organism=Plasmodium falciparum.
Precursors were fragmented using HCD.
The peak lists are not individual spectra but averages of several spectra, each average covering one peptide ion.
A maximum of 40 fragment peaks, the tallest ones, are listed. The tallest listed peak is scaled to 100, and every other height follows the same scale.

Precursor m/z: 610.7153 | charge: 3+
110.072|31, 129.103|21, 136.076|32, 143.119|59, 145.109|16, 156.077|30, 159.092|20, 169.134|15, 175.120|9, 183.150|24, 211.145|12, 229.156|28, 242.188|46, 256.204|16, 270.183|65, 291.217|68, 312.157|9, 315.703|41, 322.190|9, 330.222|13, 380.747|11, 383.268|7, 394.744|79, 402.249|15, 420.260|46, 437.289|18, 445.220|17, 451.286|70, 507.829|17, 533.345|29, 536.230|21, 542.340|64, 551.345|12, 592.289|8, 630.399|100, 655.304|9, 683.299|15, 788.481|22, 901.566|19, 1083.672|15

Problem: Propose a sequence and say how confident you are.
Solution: (itraq4)-K(itraq4)IEELLSVPLEK(itraq4) [0.99]

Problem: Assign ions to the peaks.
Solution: 630.399: y4; 394.744: b4++; 451.286: b5++; 291.217: y1; 542.340: b7-H2O++; 420.260: y2; 315.703: y4++; 533.345: y3; 183.150: int PL-CO; 788.481: b4; 901.566: b5; 507.829: b6++; 145.109: cleaved tag; 1083.672: b7-H2O; 402.249: y2-H2O; 330.222: b3++; 211.145: int PL; 551.345: b7++